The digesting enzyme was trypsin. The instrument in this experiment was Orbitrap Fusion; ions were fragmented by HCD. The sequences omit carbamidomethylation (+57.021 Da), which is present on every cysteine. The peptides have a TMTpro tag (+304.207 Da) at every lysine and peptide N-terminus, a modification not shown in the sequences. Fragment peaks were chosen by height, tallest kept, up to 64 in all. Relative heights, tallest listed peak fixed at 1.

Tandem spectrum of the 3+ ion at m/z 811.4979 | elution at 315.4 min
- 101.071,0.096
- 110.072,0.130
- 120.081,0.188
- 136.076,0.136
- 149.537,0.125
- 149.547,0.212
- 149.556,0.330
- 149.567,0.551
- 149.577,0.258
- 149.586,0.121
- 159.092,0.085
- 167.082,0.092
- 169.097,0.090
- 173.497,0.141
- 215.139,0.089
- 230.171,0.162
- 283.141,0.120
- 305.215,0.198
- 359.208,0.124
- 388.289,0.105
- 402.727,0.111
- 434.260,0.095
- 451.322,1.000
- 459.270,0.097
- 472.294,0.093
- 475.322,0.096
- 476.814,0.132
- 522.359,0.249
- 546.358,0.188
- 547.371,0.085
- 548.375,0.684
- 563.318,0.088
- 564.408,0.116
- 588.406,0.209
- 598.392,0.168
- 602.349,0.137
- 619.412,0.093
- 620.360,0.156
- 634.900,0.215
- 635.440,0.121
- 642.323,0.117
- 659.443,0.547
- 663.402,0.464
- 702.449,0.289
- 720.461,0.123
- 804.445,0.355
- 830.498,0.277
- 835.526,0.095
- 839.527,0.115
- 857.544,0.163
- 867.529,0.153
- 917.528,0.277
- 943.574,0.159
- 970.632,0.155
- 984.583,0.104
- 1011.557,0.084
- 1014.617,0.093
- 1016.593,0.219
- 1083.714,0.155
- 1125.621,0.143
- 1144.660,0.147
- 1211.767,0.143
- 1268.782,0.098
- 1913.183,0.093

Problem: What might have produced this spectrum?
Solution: QLLPTLLQGPSIFTAPK, 99%

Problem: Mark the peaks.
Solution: 101.071 imm. Q, 120.081 imm. F, 283.141 int. QGP, 305.215 whole tag, 451.322 y1, 546.358 b2, 548.375 y2, 619.412 y3, 659.443 b3, 702.449 y4-H2O, 720.461 y4, 839.527 b5-H2O, 857.544 b5, 867.529 y5, 970.632 b6, 1083.714 b7, 1211.767 b8
Likely interfering peptide: ELQELVQYPVEHPDK [z=3] - 663.402 y3, 804.445 b4, 917.528 b5, 1016.593 b6, 1125.621 y7, 1144.660 b7